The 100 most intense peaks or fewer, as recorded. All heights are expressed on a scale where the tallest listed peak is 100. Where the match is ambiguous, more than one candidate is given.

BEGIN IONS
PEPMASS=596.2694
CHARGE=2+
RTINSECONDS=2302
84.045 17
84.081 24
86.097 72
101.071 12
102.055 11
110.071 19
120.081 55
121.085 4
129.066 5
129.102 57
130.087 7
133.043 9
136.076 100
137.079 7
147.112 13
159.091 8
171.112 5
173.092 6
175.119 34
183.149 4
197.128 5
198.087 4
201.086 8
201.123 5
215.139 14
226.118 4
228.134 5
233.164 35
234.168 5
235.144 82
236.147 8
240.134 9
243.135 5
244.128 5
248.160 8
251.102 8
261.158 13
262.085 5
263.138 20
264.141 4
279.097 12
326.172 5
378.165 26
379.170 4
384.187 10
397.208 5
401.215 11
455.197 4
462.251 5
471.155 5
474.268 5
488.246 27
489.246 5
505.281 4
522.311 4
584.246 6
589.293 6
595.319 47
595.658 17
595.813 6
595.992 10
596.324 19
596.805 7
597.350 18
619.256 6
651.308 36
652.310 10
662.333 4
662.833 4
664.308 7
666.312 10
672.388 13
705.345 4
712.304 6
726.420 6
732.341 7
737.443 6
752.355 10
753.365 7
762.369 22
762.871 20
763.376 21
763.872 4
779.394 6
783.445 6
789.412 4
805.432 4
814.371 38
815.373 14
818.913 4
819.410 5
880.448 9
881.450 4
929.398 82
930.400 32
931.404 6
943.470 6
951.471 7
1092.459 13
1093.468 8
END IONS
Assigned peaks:
175.119: y_1
401.215: y_3
488.246: y_4
651.308: y_5
814.371: y_6
929.398: y_7
1092.459: y_8
263.138: b_2
378.165: b_3
384.187: y_3-NH3
235.144: a_2
84.045: imm E-H2O
102.055: imm E
136.076: imm Y
137.079: imm Y 13C
236.147: a_2 13C
264.141: b_2 13C
379.170: b_3 13C
489.246: y_4 13C
652.310: y_5 13C
815.373: y_6 13C
930.400: y_7 13C
931.404: y_7 13C2
1093.468: y_8 13C
Putative peptide: VYDYYSPER
Probability: 99%
Alternative assignments: none
Modified residues: none | Molecular formula: C55H74N12O18 | Monoisotopic mass: 1190.5244 Da | Error: -0.1 ppm | Bond coverage: 7 of 8 | Protein match: CD109 antigen (A0A7M7QNJ2) | Protein positions: 1615-1623 | Species: Nasonia vitripennis | Neutral mass: 1190.524 Da | Order taken from the database: P7-E8

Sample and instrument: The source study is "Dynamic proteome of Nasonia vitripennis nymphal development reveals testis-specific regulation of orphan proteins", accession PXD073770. The specimen is from Nasonia vitripennis. The enzyme used for digestion was trypsin. For these measurements the instrument was Q Exactive HF.